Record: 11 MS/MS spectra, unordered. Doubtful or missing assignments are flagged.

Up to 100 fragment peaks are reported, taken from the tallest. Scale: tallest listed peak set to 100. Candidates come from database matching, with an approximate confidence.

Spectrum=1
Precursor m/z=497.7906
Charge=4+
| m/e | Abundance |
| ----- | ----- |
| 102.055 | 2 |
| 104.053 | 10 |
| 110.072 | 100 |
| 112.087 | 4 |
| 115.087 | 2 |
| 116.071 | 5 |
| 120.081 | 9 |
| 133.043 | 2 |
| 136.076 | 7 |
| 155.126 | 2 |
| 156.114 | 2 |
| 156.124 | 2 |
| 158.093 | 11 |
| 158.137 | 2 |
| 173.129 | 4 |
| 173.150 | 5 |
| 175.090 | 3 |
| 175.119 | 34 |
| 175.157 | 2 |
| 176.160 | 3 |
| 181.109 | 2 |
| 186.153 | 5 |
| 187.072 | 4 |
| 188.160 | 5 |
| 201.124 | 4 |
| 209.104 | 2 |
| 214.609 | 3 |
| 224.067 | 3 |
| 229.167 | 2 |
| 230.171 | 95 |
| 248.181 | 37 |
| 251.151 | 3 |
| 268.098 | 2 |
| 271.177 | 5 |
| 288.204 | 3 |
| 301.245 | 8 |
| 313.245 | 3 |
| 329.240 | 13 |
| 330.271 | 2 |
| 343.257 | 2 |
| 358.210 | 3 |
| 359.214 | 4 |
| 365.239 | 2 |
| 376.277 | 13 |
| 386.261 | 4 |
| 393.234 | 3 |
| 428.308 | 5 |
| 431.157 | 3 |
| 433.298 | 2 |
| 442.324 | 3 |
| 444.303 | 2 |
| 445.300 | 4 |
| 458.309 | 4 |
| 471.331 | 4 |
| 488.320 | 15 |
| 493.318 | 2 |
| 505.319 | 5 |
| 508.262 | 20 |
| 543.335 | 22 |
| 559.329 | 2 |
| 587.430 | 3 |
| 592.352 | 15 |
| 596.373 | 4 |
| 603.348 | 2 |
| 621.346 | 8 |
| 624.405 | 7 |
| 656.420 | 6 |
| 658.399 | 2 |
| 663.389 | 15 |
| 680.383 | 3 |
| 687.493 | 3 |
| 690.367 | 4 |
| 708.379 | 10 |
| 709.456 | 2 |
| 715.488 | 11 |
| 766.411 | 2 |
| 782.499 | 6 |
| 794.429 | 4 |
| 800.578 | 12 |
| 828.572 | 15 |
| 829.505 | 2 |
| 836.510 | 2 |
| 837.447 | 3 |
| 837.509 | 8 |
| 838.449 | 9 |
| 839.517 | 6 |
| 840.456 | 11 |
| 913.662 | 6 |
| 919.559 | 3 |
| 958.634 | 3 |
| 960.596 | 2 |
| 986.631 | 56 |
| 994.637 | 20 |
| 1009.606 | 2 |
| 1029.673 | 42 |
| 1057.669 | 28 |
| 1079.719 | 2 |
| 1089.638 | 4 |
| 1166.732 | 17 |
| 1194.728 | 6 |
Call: unassigned
Neutral mass: 1987.133 Da

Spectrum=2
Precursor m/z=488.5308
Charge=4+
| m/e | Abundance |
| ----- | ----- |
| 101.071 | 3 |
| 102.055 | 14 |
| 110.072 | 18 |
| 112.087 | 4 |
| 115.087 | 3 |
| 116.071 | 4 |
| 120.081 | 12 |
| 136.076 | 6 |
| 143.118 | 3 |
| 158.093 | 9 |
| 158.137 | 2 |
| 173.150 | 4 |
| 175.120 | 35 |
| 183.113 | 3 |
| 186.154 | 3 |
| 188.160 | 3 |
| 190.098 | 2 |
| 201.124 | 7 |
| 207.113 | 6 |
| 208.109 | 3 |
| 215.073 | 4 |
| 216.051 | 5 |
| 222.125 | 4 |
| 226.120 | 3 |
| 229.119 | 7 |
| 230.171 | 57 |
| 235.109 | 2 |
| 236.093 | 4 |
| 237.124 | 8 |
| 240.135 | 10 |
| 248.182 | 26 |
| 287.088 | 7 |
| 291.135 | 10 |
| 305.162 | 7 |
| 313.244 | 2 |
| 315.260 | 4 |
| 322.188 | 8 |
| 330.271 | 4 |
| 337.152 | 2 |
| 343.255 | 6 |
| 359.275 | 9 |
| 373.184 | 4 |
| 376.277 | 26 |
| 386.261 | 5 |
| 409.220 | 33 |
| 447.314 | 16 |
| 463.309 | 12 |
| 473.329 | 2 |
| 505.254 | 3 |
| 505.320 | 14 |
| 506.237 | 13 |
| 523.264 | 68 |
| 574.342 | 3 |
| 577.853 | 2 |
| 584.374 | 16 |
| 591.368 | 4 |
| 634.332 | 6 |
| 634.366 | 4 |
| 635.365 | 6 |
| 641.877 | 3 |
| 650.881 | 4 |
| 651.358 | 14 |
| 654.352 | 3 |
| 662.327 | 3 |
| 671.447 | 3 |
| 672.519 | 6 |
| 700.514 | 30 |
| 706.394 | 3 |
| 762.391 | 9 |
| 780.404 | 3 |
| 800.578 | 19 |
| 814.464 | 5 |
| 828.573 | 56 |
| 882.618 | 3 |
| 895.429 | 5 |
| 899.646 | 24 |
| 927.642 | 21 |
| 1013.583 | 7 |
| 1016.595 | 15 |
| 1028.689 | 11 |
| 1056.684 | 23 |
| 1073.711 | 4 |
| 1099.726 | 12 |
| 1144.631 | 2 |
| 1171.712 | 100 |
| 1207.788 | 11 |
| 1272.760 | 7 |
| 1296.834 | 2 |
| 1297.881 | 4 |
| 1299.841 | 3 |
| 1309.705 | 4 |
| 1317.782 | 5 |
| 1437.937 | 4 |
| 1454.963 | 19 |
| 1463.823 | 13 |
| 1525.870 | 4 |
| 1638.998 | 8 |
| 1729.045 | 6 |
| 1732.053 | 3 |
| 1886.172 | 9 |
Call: no peptide assigned
Neutral mass: 1950.094 Da

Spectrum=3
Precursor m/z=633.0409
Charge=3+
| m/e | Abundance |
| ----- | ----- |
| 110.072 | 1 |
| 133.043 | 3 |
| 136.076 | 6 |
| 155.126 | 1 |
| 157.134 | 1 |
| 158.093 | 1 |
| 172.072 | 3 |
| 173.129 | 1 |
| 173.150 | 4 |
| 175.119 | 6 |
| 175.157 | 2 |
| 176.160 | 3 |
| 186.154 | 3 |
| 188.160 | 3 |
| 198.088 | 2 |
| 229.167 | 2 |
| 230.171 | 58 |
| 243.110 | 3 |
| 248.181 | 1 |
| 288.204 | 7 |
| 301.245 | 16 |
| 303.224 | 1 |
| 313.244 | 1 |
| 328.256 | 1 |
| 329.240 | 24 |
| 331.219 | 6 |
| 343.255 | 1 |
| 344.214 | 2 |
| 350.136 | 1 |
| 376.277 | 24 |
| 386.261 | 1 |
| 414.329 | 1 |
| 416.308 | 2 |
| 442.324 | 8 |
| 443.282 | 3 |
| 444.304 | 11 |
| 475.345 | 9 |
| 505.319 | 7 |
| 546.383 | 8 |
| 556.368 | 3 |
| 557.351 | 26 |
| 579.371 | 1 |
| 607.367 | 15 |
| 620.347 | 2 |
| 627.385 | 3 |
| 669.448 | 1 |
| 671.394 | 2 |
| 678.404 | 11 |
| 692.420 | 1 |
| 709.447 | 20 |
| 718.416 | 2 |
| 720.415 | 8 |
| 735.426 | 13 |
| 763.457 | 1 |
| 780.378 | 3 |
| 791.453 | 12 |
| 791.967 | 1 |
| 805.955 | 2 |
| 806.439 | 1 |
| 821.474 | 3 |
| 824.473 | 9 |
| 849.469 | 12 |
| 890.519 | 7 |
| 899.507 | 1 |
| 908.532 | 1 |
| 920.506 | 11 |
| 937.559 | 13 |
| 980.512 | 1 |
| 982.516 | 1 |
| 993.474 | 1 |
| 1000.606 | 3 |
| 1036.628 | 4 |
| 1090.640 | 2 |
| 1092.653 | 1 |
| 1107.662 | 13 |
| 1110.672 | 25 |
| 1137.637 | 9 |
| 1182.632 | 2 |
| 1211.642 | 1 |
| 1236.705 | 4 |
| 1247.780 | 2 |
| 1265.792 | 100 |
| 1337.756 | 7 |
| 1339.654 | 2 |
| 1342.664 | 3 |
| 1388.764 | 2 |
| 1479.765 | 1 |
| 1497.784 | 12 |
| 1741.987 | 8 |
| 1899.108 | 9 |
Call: (+229.16)-NVIISSAAERPLEIR
Confidence: fair
Neutral mass: 1896.101 Da
Fragment ions: y1-NH3 158.093; y1 175.119; cleaved tag 230.171; y2 288.204; b1 344.214; b2 443.282; b3 556.368; y5 627.385; b4 669.448; y11-NH3 1211.642

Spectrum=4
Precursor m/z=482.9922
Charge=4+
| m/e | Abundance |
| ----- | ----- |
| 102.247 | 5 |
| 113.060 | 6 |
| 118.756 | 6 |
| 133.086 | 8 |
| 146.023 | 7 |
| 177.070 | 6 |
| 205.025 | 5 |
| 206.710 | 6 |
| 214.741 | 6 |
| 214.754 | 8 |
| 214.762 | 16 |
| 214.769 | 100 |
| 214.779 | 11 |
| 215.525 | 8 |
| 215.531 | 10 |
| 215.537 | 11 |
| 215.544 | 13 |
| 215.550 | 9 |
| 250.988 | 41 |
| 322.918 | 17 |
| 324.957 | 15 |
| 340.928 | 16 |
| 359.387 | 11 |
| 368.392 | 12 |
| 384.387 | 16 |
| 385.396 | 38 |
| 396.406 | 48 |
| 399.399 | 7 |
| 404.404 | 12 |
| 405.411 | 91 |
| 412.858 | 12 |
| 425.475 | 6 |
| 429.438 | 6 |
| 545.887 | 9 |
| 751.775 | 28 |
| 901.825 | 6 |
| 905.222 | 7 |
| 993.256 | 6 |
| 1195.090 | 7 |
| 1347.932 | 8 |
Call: no confident match
Neutral mass: 1927.940 Da

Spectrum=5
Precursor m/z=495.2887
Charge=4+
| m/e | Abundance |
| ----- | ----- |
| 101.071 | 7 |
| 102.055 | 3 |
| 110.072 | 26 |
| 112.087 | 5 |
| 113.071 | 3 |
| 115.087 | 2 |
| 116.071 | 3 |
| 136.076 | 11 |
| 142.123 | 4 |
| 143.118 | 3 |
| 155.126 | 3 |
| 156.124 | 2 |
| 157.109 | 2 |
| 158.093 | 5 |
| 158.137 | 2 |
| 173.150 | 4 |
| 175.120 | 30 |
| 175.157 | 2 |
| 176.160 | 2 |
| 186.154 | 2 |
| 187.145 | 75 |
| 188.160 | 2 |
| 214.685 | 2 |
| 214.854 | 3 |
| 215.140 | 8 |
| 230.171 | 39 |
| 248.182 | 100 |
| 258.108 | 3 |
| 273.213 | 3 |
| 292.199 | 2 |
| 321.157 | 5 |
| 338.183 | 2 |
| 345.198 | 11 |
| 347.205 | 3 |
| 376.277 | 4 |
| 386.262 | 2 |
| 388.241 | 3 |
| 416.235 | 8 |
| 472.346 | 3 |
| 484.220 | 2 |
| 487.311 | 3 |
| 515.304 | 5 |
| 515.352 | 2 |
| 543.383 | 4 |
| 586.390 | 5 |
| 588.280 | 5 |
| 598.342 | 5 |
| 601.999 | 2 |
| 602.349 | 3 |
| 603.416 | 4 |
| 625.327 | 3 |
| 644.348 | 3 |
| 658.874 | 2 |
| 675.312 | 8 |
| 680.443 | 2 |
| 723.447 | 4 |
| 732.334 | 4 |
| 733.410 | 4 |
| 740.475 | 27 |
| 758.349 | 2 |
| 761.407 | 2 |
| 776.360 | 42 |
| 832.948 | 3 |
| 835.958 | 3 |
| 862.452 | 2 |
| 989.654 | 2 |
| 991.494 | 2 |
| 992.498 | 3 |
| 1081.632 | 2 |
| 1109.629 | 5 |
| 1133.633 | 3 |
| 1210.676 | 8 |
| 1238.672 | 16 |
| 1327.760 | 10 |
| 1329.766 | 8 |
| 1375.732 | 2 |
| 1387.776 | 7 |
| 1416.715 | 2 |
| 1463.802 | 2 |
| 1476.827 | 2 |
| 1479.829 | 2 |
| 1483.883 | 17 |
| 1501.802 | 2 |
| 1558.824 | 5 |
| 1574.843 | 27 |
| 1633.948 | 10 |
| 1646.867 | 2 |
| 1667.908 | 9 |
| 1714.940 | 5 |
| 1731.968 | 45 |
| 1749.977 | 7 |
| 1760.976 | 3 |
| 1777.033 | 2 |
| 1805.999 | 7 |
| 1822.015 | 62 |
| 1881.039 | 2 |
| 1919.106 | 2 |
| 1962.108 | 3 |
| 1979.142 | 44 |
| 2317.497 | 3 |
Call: unidentified
Neutral mass: 1977.126 Da

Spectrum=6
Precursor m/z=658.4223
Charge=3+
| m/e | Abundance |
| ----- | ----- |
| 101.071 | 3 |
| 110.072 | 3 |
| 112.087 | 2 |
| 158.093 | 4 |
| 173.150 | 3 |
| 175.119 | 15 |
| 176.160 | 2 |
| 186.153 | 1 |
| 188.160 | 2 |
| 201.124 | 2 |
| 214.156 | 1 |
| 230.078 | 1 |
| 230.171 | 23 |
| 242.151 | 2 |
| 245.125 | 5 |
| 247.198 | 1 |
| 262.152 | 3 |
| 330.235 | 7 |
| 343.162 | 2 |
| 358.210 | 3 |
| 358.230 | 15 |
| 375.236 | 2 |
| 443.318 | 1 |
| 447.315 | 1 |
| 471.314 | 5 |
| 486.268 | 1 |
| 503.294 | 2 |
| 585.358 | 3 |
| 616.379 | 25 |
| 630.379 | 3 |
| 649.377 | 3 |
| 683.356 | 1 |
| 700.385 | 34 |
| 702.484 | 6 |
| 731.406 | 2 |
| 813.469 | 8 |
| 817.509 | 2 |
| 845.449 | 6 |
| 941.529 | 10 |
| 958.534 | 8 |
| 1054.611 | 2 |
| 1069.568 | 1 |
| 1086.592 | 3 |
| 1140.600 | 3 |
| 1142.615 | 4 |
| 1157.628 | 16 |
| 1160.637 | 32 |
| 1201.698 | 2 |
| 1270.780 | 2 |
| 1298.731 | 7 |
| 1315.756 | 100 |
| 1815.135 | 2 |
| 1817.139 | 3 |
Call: not identified
Neutral mass: 1972.245 Da

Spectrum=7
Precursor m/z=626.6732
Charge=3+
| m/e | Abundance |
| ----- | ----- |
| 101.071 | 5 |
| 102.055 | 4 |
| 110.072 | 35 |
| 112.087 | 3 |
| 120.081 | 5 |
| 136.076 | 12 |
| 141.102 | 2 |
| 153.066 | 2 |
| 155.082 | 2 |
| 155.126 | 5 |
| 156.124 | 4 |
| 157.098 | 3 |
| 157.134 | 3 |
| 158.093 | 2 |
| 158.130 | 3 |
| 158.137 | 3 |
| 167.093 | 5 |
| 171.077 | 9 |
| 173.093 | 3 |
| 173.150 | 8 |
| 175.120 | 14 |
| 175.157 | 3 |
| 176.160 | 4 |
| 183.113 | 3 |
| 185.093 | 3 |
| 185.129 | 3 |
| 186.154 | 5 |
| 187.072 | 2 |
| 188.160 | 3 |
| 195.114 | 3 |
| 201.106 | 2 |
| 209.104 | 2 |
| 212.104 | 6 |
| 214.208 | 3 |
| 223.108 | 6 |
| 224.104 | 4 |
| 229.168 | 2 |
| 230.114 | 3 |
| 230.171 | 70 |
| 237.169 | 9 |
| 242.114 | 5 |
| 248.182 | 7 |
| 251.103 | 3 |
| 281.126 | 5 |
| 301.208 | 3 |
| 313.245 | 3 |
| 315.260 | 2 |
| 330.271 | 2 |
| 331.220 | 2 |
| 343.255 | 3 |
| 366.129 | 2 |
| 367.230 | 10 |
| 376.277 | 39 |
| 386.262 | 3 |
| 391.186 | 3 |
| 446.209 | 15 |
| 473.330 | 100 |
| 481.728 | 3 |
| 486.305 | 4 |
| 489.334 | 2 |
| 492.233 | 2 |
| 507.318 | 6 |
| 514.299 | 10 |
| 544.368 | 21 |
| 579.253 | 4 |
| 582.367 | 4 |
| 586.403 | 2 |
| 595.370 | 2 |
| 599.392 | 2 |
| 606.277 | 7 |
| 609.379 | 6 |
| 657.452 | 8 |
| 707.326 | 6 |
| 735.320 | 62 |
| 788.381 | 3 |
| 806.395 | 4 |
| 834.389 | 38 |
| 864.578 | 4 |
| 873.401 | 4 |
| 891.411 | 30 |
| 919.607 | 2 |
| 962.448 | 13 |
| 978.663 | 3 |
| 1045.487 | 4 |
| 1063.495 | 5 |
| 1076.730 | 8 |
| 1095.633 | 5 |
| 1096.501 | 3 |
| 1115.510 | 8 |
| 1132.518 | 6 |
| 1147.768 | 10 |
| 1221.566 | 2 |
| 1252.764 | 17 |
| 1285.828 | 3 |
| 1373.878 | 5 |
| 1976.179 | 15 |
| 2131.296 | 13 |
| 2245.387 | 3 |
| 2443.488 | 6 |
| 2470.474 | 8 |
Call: unidentified
Neutral mass: 1876.998 Da

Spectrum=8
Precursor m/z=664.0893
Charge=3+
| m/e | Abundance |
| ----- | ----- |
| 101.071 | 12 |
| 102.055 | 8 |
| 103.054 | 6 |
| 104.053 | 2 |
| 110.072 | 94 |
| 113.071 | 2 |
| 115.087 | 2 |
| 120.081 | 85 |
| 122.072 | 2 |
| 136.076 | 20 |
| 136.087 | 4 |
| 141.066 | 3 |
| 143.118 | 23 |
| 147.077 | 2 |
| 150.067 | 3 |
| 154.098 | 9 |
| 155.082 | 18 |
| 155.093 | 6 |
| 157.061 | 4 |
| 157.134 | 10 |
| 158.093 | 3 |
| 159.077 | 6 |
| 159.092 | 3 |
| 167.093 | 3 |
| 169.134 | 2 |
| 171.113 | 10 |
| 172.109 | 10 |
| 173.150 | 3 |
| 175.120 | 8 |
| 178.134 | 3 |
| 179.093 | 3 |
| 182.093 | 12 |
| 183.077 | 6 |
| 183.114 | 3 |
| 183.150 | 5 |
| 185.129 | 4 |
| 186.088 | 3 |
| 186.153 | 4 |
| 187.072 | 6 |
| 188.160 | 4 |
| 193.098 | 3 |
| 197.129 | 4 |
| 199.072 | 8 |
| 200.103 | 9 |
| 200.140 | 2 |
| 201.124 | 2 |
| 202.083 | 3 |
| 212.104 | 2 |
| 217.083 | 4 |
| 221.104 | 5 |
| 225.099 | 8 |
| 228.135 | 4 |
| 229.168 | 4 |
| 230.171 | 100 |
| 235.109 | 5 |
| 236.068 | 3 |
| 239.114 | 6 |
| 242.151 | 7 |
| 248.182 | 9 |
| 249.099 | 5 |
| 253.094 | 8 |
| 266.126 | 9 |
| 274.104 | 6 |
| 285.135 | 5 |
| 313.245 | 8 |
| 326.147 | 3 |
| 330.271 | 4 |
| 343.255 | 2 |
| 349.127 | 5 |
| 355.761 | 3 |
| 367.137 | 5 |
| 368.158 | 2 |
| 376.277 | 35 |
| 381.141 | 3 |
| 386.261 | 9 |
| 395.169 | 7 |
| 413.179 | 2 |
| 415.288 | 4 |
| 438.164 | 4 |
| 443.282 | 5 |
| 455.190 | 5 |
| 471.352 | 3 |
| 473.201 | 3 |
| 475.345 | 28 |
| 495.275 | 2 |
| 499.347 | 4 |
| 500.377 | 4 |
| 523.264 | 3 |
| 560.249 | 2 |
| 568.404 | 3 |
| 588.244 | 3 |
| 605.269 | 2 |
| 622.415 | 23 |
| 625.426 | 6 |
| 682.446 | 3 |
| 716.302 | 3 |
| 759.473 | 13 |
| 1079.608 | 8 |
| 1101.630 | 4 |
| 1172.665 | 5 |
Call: not identified
Neutral mass: 1989.246 Da

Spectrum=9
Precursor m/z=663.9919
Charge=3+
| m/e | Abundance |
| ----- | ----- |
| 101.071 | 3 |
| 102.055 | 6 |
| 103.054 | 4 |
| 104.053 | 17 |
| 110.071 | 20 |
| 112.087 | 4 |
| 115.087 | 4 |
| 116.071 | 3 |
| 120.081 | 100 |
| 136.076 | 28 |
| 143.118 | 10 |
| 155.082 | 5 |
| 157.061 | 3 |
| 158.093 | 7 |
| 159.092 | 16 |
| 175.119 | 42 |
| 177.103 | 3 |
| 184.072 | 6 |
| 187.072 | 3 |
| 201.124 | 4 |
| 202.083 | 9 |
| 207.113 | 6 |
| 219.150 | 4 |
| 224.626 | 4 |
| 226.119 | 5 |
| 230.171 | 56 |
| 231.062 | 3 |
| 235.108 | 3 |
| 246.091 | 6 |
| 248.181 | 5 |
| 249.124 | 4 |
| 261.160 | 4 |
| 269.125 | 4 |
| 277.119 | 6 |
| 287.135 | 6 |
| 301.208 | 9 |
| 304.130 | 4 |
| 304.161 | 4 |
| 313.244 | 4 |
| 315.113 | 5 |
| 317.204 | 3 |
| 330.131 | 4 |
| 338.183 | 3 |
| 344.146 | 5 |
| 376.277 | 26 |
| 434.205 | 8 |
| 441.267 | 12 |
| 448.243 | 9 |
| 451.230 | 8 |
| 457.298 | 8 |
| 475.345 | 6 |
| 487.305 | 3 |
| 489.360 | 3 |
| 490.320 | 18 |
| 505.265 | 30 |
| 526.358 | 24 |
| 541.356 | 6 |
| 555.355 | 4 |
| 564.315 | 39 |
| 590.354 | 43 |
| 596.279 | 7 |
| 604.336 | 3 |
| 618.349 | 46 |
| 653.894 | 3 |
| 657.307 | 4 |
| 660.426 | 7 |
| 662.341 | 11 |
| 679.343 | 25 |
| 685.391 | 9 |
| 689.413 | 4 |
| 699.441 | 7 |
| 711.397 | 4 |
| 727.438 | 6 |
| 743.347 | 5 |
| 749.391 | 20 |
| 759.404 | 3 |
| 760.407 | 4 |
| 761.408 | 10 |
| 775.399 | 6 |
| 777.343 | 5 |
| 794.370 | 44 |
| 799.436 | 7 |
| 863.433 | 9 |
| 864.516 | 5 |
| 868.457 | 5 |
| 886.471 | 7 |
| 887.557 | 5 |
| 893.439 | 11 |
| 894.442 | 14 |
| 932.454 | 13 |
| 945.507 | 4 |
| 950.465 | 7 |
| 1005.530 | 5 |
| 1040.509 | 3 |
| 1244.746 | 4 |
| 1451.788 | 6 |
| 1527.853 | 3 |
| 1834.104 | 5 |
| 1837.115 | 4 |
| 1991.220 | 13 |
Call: no peptide assigned
Neutral mass: 1988.954 Da

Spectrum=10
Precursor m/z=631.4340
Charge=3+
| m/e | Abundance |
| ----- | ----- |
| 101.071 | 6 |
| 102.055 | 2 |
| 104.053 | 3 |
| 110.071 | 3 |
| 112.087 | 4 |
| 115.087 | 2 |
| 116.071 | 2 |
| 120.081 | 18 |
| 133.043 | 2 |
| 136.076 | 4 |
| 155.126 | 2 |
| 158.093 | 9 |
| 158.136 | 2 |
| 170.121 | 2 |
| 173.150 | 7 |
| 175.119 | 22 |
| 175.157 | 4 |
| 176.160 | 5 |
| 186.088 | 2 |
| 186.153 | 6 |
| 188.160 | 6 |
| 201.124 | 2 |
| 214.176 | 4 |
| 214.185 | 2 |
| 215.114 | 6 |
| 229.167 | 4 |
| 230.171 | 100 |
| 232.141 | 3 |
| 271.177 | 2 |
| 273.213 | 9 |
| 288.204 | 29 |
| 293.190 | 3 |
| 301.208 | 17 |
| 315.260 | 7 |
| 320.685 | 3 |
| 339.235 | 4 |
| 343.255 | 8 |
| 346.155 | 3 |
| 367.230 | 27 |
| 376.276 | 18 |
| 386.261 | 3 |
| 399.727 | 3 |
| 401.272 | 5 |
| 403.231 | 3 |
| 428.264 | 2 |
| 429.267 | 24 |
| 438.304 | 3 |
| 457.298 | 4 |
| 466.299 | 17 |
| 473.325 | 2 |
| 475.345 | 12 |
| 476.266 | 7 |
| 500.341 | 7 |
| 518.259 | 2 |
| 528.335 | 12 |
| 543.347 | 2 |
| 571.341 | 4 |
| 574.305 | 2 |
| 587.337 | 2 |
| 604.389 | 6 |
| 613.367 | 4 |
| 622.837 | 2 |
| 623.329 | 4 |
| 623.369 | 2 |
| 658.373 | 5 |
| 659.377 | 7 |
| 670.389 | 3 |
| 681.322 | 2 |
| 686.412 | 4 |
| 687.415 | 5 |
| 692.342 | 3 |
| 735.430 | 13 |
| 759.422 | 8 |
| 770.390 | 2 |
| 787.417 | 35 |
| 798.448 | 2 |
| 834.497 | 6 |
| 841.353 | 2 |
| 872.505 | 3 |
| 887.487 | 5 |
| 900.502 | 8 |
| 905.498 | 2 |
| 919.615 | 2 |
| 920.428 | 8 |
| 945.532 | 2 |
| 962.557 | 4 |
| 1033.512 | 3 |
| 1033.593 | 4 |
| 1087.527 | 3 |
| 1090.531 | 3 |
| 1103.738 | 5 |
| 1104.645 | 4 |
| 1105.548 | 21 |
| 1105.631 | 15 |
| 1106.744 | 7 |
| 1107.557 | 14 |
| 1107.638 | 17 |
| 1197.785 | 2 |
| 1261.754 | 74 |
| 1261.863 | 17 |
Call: unknown
Neutral mass: 1891.280 Da

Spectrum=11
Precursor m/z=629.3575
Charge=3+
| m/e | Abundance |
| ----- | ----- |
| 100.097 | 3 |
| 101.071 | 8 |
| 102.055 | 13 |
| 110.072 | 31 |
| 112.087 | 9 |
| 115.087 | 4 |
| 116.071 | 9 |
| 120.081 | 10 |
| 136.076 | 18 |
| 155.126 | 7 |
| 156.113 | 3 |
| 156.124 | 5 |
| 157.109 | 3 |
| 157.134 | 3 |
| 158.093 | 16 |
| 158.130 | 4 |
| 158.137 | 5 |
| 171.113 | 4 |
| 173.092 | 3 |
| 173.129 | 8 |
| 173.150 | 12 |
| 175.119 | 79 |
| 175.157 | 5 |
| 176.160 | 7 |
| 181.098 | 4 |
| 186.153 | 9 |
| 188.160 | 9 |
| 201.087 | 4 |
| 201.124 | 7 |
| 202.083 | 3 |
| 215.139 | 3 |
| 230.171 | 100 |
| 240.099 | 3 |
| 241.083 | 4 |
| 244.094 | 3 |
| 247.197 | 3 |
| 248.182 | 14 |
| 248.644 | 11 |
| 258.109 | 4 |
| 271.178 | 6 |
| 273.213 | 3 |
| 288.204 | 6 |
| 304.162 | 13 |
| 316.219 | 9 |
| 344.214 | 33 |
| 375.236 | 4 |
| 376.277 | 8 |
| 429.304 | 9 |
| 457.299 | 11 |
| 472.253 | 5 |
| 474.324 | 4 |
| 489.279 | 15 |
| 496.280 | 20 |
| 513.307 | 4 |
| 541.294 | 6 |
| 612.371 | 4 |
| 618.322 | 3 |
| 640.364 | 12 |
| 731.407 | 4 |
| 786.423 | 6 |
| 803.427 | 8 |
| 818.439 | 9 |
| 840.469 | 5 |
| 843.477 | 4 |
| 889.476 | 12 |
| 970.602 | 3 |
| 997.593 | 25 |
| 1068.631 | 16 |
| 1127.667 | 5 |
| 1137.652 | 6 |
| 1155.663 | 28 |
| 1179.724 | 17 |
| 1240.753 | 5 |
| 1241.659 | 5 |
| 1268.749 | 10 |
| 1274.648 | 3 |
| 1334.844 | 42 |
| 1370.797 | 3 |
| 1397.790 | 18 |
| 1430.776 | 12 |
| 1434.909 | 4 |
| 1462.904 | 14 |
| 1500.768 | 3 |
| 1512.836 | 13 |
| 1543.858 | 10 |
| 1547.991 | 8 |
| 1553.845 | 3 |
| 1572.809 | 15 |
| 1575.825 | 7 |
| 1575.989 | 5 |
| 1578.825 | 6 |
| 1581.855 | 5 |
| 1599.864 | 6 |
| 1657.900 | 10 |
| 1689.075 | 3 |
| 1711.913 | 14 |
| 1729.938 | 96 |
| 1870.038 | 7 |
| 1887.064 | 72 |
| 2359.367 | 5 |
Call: unassigned
Neutral mass: 1885.051 Da

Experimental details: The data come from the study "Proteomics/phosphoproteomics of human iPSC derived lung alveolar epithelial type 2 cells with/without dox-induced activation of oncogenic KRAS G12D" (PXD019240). The sample under study is from Homo sapiens. Proteolytic enzyme: trypsin. The spectra were recorded on Q Exactive HF-X. The software merged each recognised isotope cluster into one peak at charge 1.